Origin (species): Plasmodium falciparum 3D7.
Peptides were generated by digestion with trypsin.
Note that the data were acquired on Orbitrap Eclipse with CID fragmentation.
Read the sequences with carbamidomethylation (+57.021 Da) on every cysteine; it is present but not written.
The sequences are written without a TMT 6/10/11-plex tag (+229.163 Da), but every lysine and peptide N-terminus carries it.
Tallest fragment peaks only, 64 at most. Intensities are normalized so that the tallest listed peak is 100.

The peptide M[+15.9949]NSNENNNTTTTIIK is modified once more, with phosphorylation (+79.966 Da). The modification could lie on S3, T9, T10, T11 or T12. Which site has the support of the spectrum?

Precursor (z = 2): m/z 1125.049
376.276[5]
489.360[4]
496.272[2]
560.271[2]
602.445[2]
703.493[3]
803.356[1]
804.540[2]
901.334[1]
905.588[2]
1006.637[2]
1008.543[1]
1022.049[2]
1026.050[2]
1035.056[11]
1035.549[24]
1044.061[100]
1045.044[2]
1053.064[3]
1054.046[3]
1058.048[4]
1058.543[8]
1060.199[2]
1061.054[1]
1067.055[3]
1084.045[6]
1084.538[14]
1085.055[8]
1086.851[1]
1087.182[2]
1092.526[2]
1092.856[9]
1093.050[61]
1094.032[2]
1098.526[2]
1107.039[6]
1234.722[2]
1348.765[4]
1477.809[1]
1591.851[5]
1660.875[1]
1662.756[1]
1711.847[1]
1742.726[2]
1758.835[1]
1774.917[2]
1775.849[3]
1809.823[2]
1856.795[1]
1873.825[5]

The modification lies on S3, hence M[+15.9949]NS[+79.9663]NENNNTTTTIIK. The evidence from y9 at 1234.722, y10 at 1348.765 and y12 at 1591.851 fits S3 and not T9. Take y9 at 1234.722, y10 at 1348.765 and y12 at 1591.851: this evidence fits S3 and not T10. The modification must be on S3, not on T11, to fit y9 at 1234.722, y10 at 1348.765 and y12 at 1591.851.

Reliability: very high, 99%
Assigned peaks: 376.276 is y1, 489.360 is y2, 560.271 is b3-98, 602.445 is y3, 703.493 is y4, 803.356 is b5-98, 804.540 is y5, 901.334 is b5, 905.588 is y6, 1006.637 is y7, 1093.050 is precursor-64^2, 1234.722 is y9, 1348.765 is y10, 1477.809 is y11, 1591.851 is y12, 1660.875 is y13-98, 1662.756 is b13-98, 1742.726 is b13-18, 1758.835 is y13, 1774.917 is y14-98, 1775.849 is b14-98, 1809.823 is b14-64, 1856.795 is b14-17, 1873.825 is b14